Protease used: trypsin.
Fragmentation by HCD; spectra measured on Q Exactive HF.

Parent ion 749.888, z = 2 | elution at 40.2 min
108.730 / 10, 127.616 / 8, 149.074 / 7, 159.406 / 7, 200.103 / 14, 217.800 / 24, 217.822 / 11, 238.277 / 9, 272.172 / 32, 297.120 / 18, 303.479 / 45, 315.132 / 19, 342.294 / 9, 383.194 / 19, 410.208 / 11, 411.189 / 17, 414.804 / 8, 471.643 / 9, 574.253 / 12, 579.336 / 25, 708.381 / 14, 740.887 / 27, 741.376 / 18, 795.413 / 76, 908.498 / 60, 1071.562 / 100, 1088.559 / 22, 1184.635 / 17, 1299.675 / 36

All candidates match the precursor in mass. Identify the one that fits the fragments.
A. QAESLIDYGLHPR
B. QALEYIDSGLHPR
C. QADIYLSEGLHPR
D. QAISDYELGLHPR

Option: C; peptide: QADIYLSEGLHPR. For the b and y ions, the match counts are 4 for A, 4 for B, 10 for C and 4 for D.

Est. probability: 99%
Annotation: 272.172 y2, 579.336 y5, 708.381 y6, 795.413 y7, 908.498 y8, 1071.562 y9, 1184.635 y10, 1299.675 y11, 200.103 b2, 315.132 b3, 297.120 b3-H2O, 410.208 b4-H2O, 411.189 b4-NH3, 574.253 b5-NH3, 740.887 precursor-H2O²⁺, 741.376 precursor-NH3²⁺